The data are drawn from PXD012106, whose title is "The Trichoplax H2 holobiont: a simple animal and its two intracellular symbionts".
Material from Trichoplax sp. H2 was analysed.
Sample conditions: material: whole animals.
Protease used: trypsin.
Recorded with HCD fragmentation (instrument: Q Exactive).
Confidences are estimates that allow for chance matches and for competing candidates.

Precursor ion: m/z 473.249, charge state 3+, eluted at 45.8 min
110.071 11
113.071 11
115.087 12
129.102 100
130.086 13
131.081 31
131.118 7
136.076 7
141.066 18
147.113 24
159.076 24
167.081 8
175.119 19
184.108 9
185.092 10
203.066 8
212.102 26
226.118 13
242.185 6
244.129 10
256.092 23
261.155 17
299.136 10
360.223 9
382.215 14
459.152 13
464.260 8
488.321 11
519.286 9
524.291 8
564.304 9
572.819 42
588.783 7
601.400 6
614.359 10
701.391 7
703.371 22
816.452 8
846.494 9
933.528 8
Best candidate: ASDPNSSSAIKVNK - confident, 99%
Chemical formula: C58H100N18O23; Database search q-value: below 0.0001; Residues the ladder does not order: A1-S2, S7-A9
Fragment matches: 147.11 is y1, 261.16 is y2, 131.08 is y2++, 360.22 is y3, 488.32 is y4, 601.40 is y5, 846.49 is y8, 933.53 is y9, 524.29 is y10++, 572.82 is y11++, 382.22 is y11+++, 159.08 is b2, 129.10 is y1-H2O, 130.09 is y1-NH3, 244.13 is y2-NH3, 564.30 is y11-NH3++, 141.07 is b2-H2O, 256.09 is b3-H2O, 184.11 is internal PN-CO, 203.07 is internal SD, 212.10 is internal PN, 242.19 is internal IK, 299.14 is internal PNS